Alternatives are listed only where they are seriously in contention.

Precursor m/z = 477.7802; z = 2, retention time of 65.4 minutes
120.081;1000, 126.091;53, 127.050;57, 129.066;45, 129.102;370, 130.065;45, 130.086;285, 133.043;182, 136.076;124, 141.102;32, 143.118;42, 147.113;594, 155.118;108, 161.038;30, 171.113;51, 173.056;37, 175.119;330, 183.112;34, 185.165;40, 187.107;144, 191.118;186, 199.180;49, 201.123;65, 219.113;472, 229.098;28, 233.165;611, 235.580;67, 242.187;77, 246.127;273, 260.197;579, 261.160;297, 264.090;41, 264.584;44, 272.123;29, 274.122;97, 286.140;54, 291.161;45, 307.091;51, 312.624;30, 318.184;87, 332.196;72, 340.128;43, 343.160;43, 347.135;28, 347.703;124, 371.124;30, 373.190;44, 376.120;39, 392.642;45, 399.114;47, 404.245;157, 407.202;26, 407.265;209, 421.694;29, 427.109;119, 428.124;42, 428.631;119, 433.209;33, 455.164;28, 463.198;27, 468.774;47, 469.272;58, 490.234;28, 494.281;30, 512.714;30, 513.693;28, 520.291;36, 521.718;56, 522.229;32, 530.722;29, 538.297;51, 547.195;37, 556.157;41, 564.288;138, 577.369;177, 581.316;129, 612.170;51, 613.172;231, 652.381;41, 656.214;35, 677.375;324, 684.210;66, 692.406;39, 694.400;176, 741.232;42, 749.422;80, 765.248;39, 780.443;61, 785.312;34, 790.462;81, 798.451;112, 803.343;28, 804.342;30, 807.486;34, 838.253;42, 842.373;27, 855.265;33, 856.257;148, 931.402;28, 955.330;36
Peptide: FLLSYRR
Estimated confidence: fairly high
Also possible: none
Mods: none; Mass error: +1.2 ppm; Backbone bonds with an ion: 5 of 6; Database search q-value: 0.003; Protein: Saxitoxin and tetrodotoxin-binding protein 1 (A0A8C4IPC3); Residues: 147-153; Specificity: one end was not made by the enzyme; Residues whose order the peaks leave open: Y5-R6
Explained peaks: 120.081 imm(F) | 136.076 imm(Y) | 175.119 y1 | 233.165 a2 | 261.160 b2 | 291.161 y4++ | 347.703 y5++ | 404.245 y6++ | 407.202 int. SYR | 468.774 precursor-H2O++ | 494.281 y3 | 520.291 int. LSYR | 564.288 y4-NH3 | 581.316 y4 | 677.375 y5-NH3 | 694.400 y5 | 780.443 b6 | 790.462 y6-NH3 | 807.486 y6

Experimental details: Organism: Dicentrarchus labrax. Experimental condition: material: blood serum. Proteolysis was carried out with trypsin. The instrument used was Orbitrap Exploris 480.